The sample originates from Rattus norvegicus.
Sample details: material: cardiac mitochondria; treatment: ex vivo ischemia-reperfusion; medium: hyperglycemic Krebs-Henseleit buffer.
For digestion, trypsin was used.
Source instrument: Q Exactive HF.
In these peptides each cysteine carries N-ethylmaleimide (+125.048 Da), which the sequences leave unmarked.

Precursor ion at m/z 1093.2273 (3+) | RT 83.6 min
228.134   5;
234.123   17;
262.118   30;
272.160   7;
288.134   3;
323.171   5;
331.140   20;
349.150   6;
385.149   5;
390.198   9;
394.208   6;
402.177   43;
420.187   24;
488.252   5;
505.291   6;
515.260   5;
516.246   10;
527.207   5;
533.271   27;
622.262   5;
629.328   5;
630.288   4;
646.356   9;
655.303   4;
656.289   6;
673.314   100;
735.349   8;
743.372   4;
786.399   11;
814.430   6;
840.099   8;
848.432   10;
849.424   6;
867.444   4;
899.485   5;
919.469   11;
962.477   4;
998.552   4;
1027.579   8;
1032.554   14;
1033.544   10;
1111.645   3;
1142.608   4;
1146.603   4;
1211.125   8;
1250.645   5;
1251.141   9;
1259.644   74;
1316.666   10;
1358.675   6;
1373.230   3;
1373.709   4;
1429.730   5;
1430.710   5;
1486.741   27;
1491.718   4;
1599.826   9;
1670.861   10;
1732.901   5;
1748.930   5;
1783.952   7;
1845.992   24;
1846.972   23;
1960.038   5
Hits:
1. NFSAIINPPQACILAIGASEDKLIPADNEK (0.99)
PTMs: only the fixed ones | Precursor mass error: -3.0 ppm | Cleavages seen: 19 of 29
Annotation: y3 at 390.198; y6 at 673.314; y7 at 786.399; y8 at 899.485; y9 at 1027.579; y10 at 1142.608; y12 at 1358.675; y13 at 1429.730; y14 at 1486.741; y15 at 1599.826; y16 at 1670.861; y17 at 1783.952; y22(2+) at 1211.125; y23(2+) at 1259.644; y24(2+) at 1316.666; b2 at 262.118; b3 at 349.150; b4 at 420.187; b5 at 533.271; b6 at 646.356; y6-H2O at 655.303; y6-NH3 at 656.289; y9-H2O(2+) at 505.291; y23-H2O(2+) at 1250.645; y23-NH3(2+) at 1251.141; b3-H2O at 331.140; b4-H2O at 402.177; b5-H2O at 515.260; b5-NH3 at 516.246; b6-NH3 at 629.328; b7-NH3 at 743.372; a2 at 234.123; internal IN at 228.134; internal SAI at 272.160; internal PPQ at 323.171; internal PPQA at 394.208; internal PADNE at 527.207; internal PPQAC at 622.262; internal PPQACI at 735.349